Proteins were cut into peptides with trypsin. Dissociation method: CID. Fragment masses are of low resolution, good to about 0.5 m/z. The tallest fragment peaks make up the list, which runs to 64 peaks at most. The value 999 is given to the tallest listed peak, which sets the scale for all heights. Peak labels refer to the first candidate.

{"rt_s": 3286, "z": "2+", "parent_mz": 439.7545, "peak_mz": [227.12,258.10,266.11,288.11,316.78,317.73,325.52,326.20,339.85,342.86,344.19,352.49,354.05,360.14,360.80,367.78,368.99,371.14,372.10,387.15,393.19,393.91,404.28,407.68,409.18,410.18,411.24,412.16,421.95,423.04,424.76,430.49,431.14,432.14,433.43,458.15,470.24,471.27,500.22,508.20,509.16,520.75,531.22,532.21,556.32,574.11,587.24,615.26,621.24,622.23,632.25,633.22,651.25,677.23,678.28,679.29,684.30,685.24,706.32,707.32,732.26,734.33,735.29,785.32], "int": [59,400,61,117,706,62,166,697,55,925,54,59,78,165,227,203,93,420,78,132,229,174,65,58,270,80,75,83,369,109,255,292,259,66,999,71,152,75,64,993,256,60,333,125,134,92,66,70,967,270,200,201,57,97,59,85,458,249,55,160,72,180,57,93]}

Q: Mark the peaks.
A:
y3+: 409.18
y4+: 508.20
y5+: 621.24
y6+: 734.33
y6++: 367.78
b3+: 258.10
b4+: 371.14
b5+: 470.24
b6+: 633.22
b7+: 732.26
b6-H2O+: 615.26
b4+ isotope: 372.10
y3+ isotope: 410.18
y4+ isotope: 509.16
y5+ isotope: 622.23
y6+ isotope: 735.29

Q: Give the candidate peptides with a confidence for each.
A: SGLLVM[+31.9898]VK
Confidence in the match: probable

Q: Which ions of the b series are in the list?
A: b3, b4, b5, b6 and b7.

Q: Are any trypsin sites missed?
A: No.

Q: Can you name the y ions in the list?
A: y3, y4, y5 and y6.